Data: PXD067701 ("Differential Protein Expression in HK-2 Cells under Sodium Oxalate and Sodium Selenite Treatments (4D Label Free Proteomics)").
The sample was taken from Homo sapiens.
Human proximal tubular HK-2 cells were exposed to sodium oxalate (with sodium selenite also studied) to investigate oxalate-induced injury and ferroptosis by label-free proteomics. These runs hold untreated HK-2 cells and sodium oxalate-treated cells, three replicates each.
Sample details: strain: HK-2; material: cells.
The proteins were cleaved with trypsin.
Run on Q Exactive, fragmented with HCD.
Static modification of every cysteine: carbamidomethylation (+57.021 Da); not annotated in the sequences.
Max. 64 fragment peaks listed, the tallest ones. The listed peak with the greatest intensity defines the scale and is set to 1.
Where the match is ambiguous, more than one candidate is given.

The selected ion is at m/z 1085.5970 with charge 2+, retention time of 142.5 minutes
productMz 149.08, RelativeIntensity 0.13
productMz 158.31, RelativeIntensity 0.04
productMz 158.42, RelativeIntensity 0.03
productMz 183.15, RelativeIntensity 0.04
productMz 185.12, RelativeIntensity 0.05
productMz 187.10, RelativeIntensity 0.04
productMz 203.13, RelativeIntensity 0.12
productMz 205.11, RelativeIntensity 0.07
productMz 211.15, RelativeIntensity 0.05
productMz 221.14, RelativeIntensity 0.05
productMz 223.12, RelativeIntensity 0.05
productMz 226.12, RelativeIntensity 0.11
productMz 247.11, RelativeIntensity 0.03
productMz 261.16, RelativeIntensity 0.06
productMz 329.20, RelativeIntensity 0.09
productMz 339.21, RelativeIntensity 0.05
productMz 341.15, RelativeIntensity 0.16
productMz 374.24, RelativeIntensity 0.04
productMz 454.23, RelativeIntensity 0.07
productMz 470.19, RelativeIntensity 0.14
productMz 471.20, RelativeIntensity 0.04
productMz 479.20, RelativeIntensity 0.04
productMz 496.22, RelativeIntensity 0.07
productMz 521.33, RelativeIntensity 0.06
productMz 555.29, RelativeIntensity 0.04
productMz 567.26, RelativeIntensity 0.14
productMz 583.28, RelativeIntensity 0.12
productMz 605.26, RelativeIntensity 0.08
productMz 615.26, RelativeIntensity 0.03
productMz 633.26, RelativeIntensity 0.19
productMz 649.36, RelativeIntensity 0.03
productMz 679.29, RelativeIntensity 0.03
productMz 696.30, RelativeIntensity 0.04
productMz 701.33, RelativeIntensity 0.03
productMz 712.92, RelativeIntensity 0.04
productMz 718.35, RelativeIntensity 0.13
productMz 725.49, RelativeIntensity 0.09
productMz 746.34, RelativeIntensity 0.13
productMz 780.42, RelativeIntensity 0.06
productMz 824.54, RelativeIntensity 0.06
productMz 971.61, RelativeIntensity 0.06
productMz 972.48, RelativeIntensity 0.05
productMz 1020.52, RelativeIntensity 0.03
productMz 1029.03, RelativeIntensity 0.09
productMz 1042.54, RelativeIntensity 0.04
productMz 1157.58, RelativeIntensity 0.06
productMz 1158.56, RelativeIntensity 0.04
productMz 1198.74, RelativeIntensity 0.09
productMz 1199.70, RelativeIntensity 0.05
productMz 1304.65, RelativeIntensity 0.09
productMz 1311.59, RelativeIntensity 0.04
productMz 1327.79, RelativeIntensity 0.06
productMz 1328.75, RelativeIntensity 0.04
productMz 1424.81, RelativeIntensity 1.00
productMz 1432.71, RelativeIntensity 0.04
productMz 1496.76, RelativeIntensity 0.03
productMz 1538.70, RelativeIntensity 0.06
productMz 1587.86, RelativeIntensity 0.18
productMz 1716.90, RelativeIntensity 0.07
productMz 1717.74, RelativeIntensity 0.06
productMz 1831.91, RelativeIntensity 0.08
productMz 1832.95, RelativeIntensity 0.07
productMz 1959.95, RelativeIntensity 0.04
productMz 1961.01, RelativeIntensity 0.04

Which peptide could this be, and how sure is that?
  IPQDEYPEINFVGLLIGPR: high, 99%

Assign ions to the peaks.
int PQDEY: 633.26
int PQD: 341.15
int PQDE: 470.19
a6: 718.35
b6: 746.34
b5: 583.28
y18^2: 1029.03
y7: 725.49
y3: 329.20
y11: 1198.74
b4: 454.23
y9: 971.61
y8: 824.54
y12: 1327.79
b2: 211.15
b3: 339.21
a2: 183.15
y13^2: 712.92
y18-NH3^2: 1020.52

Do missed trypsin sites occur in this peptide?
No, none.

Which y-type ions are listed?
y3, y7, y8, y9, y11, y12, y13 and y18.

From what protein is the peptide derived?
Splicing factor 1 (SF1, Q15637), residues 142 to 160.

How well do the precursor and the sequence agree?
Theoretical m/z 1085.5808; mass error +14.9 ppm.